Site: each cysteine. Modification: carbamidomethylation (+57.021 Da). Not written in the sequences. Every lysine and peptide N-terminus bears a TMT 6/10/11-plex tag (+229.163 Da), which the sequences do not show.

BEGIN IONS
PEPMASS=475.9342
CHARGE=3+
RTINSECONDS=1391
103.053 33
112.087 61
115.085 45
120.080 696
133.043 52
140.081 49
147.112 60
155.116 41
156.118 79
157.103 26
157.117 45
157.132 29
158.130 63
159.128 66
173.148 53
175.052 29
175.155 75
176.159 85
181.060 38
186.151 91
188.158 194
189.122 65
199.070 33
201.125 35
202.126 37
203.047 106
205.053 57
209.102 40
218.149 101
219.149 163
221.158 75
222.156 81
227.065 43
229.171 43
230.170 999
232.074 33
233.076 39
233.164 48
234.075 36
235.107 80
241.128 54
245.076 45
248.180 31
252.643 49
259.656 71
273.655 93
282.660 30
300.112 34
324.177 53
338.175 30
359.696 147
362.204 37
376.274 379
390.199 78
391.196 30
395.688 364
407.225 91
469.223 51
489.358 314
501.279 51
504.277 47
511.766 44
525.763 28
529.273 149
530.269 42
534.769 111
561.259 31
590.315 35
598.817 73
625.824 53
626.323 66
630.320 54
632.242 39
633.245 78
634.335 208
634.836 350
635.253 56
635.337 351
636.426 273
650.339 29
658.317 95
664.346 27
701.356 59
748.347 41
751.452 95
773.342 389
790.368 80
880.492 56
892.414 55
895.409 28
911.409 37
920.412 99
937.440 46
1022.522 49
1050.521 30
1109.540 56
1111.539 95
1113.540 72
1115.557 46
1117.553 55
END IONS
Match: CREDFLK, probability 99%
Modifications: only the fixed ones; Chemical formula: C57[13C]8H106N14[15N]2O17S; Calculated monoisotopic mass: 1424.7852 Da; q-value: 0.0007; Observed mass: 1424.781 Da; Order not fixed by the main ion series: none
Matched peaks:
- imm(R-NH3), 112.087
- imm(F), 120.080
- imm(C(cam)), 133.043
- cleaved tag, 230.170
- b2++, 273.655
- b3++, 338.175
- a1, 362.204
- y1, 376.274
- b1, 390.199
- b4++, 395.688
- b5++, 469.223
- y2, 489.358
- b6++, 525.763
- b2-NH3, 529.273
- y3, 636.426
- b3-NH3, 658.317
- y4, 751.452
- b4-NH3, 773.342
- b4, 790.368
- y5, 880.492
- b5-NH3, 920.412
- b5, 937.440
- a6, 1022.522
- b6, 1050.521

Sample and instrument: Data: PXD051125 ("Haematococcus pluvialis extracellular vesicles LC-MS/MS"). Sample details: organism: Haematococcus pluvialis; material: extracellular vesicles from culture medium; treatment: high light (350 µmol/m2/s) and sodium acetate (45 mM) stress; extract: exosome protein extraction kit, tryptic peptides; method: TMT labelling, HPLC fractionation, LC-MS/MS. Cleavage enzyme: trypsin.